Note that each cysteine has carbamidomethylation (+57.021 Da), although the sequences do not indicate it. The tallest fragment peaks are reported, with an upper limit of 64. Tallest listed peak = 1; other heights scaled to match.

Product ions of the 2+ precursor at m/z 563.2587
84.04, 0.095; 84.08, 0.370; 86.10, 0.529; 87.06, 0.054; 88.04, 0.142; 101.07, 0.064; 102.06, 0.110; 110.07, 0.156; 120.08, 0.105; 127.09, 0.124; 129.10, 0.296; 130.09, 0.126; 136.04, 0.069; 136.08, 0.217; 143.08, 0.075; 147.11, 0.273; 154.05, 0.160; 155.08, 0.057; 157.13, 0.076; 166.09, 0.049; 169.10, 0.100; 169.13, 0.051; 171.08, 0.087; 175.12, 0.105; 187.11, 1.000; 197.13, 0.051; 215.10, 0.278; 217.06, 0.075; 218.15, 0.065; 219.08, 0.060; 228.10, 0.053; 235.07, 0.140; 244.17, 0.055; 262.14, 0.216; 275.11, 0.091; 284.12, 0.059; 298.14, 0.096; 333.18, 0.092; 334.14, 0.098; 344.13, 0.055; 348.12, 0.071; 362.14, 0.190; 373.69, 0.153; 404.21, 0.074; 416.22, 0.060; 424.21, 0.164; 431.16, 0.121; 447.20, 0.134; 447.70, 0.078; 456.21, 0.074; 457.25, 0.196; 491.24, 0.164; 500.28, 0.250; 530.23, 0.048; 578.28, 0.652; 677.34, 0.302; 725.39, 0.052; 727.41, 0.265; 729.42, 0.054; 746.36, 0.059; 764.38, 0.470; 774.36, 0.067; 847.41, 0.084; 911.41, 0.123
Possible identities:
1. DVM[Oxidation]SVSSAADK (confident)
Mods: oxidation on M3 | Formula: C44H76N12O20S | Precursor error: +0.8 ppm | Matched intensity: 63% | Bond coverage: 9 of 10 | Protein: Peroxiredoxin-6 (prdx6, A0A671V7L5) | Protein's organism: Sparus aurata | Measured neutral mass: 1124.503 Da | Order taken from the database: D1-V2
Assignments:
- 84.08: immonium K-NH3
- 88.04: a1
- 129.10: y1-H2O
- 130.09: y1-NH3
- 143.08: internal-AA
- 147.11: y1
- 187.11: a2
- 215.10: b2
- 217.06: internal-M[Oxidation]S-H2O
- 235.07: internal-M[Oxidation]S
- 262.14: y2
- 298.14: b3-CH4SO
- 333.18: y3
- 334.14: a3
- 344.13: b3-H2O
- 362.14: b3
- 373.69: y8-H2O^2
- 404.21: y4
- 424.21: y9-CH4SO^2
- 431.16: b4-H2O
- 447.20: y9-H2O^2
- 447.70: y9-NH3^2
- 456.21: y9^2
- 491.24: y5
- 530.23: b5-H2O
- 578.28: y6
- 677.34: y7
- 746.36: y8-H2O
- 764.38: y8
- 847.41: y9-CH4SO
- 911.41: y9

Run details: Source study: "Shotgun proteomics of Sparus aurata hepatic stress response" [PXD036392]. Species sampled: Sparus aurata. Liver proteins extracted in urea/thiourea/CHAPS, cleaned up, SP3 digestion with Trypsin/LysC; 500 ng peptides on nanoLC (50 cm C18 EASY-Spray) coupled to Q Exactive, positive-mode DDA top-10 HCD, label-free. Sample conditions: material: liver; trial: overcrowding; time: 54 days. The peptides come from proteins digested with trypsin. Instrument: Q Exactive.